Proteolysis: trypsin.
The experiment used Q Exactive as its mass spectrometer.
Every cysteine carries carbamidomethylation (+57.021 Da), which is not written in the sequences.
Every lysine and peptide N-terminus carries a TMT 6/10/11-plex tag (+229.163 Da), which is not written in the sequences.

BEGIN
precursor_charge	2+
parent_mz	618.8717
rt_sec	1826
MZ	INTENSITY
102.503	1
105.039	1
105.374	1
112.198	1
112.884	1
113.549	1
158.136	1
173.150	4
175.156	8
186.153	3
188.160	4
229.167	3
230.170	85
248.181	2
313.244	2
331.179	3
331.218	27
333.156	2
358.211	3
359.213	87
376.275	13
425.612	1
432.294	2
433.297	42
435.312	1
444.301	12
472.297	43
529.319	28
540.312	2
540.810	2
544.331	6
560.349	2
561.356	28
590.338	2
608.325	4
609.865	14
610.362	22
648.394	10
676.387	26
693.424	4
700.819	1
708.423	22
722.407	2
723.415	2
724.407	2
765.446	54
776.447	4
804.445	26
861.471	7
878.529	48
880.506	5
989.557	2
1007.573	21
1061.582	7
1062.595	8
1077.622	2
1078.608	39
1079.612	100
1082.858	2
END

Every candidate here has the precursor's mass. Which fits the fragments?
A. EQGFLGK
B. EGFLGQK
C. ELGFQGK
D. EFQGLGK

Choice C, ELGFQGK.

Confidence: 99%
Peaks accounted for: 230.17 intact tag, 331.22 a(1), 333.16 internal-GFQ, 359.21 b(1), 376.28 y(1), 433.30 y(2), 444.30 a(2), 472.30 b(2), 529.32 b(3), 544.33 y(3)-NH3, 561.36 y(3), 609.87 prec-H2O²⁺, 610.36 prec-NH3²⁺, 648.39 a(4), 676.39 b(4), 708.42 y(4), 765.45 y(5), 776.45 a(5), 804.45 b(5), 861.47 b(6), 878.53 y(6)